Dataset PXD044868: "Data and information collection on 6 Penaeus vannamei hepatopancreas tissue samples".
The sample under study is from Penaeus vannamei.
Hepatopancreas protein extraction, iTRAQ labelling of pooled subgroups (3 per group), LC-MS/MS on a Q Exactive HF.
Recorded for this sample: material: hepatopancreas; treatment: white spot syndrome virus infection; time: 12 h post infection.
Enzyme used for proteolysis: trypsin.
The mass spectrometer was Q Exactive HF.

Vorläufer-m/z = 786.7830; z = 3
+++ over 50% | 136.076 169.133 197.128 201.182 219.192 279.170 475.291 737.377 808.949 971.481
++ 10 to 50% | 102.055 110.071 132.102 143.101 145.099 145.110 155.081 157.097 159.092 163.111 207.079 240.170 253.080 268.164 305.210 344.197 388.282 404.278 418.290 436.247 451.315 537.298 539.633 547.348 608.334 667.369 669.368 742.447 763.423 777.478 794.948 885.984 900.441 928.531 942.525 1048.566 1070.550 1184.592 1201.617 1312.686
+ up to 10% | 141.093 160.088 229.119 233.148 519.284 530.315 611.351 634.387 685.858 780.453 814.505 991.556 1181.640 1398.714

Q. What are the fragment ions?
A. 279.170: y2, 197.128: internal PV, 169.133: internal PV-CO, 475.291: y4, 808.949: b9++, 136.076: imm(Y), 737.377: b4, 971.481: b6, 436.247: b1, 305.210: tag ion, 344.197: internal PVF, 900.441: b5, 942.525: b12++, 885.984: b11++, 155.081: internal PG, 742.447: y7, 268.164: internal PGI, 1070.550: b7, 1184.592: b8, 547.348: internal NK(itraq8), 608.334: b3, 537.298: b2, 132.102: y1, 102.055: imm(E), 519.284: b2-H2O, 611.351: internal PGIPVF

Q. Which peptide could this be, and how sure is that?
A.
#1 (itraq8)-MTAEYAVNK(itraq8)PGIPVFL (prob. 99%)

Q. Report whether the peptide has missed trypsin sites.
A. Missed cleavages: none.